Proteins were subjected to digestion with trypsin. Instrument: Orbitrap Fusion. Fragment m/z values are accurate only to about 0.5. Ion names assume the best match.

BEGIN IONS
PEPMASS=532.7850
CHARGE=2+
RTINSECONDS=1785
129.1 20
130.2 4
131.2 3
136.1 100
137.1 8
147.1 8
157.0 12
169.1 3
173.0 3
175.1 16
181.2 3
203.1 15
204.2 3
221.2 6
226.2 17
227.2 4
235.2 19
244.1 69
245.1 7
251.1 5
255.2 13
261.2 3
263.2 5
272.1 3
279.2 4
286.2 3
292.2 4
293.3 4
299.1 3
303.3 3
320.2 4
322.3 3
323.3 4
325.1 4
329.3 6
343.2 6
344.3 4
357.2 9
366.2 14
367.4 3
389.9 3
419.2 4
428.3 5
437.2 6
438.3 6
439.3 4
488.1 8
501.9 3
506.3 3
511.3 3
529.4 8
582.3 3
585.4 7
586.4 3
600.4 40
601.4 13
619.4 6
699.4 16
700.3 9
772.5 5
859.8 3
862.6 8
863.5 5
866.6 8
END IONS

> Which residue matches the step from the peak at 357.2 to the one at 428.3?
The match is alanine (A): gap 71.1, residue mass 71.0.

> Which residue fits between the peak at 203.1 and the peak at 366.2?
The peaks are 163.1 apart, matching tyrosine (Y) with residue mass 163.1.

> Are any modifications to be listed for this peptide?
Negative.

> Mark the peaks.
147.1 is y1 +K; 244.1 is y2 +P; 357.2 is y3 +I; 428.3 is y4 +A; 529.4 is y5 +T; 600.4 is y6 +A; 699.4 is y7 +V; 862.6 is y8 +Y; 203.1 is b2 +SD; 366.2 is b3 +Y; 129.1 is y1-H2O; 226.2 is y2-H2O; 511.3 is y5-H2O; 582.3 is y6-H2O; 619.4 is b6-H2O; 175.1 is a2; 437.2 is a4; 136.1 is Imm-Y; 367.4 is b3 isotope; 601.4 is y6 isotope; 700.3 is y7 isotope; 863.5 is y8 isotope

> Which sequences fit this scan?
SDYVATAIPK - 0.99

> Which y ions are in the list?
y1, y2, y3, y4, y5, y6, y7 and y8.